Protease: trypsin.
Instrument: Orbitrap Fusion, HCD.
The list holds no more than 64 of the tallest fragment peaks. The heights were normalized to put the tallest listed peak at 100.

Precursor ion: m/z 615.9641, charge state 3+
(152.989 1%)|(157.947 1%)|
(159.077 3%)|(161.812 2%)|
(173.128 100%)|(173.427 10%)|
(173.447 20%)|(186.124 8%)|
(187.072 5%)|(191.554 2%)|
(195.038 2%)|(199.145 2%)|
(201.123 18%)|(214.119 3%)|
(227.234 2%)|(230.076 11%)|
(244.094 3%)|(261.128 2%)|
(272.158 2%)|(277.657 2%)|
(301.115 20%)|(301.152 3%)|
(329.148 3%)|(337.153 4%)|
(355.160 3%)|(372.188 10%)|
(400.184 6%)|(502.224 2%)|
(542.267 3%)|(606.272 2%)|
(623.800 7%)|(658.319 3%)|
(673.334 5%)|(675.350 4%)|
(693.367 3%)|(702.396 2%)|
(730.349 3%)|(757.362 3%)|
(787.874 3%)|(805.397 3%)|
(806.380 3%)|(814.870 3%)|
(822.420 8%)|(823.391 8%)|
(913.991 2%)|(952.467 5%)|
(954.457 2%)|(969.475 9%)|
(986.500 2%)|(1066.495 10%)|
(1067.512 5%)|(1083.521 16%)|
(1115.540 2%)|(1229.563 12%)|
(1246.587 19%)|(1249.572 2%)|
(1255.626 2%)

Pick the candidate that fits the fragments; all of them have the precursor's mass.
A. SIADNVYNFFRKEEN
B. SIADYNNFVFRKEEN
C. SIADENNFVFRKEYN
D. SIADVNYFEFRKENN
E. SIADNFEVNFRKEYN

Choice A (SIADNVYNFFRKEEN). A count of matched b and y ions gives 13 for A, 7 for B, 5 for C, 9 for D and 6 for E.

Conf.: 99%
Fragment assignments:
y(5)	675.350
y(6)	822.420
y(7)	969.475
y(8)	1083.521
y(8) 2+	542.267
y(9)	1246.587
y(9) 2+	623.800
y(10) 2+	673.334
y(11) 2+	730.349
y(12) 2+	787.874
y(13) 2+	823.391
b(2)	201.123
b(3)	272.158
y(2)-H2O	244.094
y(4)-NH3	502.224
y(5)-NH3	658.319
y(6)-NH3	805.397
y(7)-NH3	952.467
y(8)-NH3	1066.495
y(9)-NH3	1229.563
y(13)-NH3 2+	814.870
a(2)	173.128
int. AD-CO	159.077
int. NV-CO	186.124
int. AD	187.072
int. NV	214.119
int. DN	230.076
int. ADN	301.115
int. DNV	329.148
int. ADNV	400.184